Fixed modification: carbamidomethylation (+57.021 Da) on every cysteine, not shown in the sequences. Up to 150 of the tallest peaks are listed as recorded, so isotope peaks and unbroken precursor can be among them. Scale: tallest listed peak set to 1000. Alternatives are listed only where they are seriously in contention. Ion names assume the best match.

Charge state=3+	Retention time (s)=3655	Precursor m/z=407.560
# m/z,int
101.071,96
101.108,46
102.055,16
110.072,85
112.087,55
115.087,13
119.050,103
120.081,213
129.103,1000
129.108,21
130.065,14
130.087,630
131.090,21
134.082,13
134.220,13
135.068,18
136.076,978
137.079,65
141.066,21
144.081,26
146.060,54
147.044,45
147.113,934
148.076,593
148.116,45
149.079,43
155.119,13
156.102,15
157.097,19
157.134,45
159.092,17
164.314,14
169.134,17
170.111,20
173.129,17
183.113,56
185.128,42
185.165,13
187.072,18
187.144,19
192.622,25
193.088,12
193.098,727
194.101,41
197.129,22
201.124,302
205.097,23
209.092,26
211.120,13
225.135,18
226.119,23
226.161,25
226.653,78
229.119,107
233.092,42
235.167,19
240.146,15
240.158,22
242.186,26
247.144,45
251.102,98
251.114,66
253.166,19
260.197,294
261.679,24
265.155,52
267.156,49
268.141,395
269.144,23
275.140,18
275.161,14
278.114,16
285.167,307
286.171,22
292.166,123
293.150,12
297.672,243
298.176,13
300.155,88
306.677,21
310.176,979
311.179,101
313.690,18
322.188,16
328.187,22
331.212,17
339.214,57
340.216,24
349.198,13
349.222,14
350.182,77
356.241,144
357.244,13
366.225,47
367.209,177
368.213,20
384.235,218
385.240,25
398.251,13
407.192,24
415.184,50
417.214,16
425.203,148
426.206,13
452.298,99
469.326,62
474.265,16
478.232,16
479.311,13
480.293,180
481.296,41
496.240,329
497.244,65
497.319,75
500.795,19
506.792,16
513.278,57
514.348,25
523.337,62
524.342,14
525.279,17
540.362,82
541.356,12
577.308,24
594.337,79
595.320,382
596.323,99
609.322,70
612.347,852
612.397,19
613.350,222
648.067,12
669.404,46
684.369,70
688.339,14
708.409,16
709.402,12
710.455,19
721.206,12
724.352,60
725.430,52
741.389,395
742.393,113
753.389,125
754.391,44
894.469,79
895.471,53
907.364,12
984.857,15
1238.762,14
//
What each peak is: {"147.113": "y1", "310.176": "y2", "425.203": "y3", "496.240": "y4", "609.322": "y5", "724.352": "y6", "285.167": "b2", "384.235": "b3", "192.622": "b3(2+)", "497.319": "b4", "612.347": "b5", "306.677": "b5(2+)", "725.430": "b6", "129.103": "y1-H2O", "130.087": "y1-NH3", "292.166": "y2-H2O", "293.150": "y2-NH3", "407.192": "y3-H2O", "478.232": "y4-H2O", "267.156": "b2-H2O", "268.141": "b2-NH3", "134.082": "b2-H2O(2+)", "366.225": "b3-H2O", "367.209": "b3-NH3", "479.311": "b4-H2O", "480.293": "b4-NH3", "240.158": "b4-H2O(2+)", "594.337": "b5-H2O", "595.320": "b5-NH3", "297.672": "b5-H2O(2+)", "708.409": "b6-NH3", "894.469": "b8-NH3", "101.071": "a1", "356.241": "a3", "469.326": "a4", "157.134": "int IA-CO", "185.128": "int IA", "187.072": "int AD", "201.124": "int LD-CO", "229.119": "int LD", "300.155": "int DIA", "328.187": "int VLD", "415.184": "int DIAD", "101.108": "imm. K", "112.087": "imm. R-NH3", "136.076": "imm. Y", "131.090": "y1-NH3 13C", "137.079": "imm. Y 13C", "148.116": "y1 13C", "269.144": "b2-NH3 13C", "286.171": "b2 13C", "298.176": "b5-H2O(2+) 13C", "311.179": "y2 13C", "357.244": "a3 13C", "368.213": "b3-NH3 13C", "385.240": "b3 13C", "426.206": "y3 13C", "481.296": "b4-NH3 13C", "497.244": "y4 13C", "596.323": "b5-NH3 13C", "613.350": "b5 13C", "895.471": "b8-NH3 13C"}
Putative IDs: {"QRVLDIADYK": "secure"}
Modified residues: none
Chemical formula: C54H89N15O17
Explained intensity: 68%
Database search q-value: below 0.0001
Protein: Grainyhead-like protein 2 homolog (Grhl2, Q8K5C0)
Residues: 329-338
Species: Mus musculus

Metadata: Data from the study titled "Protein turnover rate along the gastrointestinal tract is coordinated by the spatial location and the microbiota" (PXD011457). The sample under study is from Mus musculus. Recorded for this sample: fraction: SAX fraction pH 11. Cleaved with trypsin. Fragmentation mode: HCD.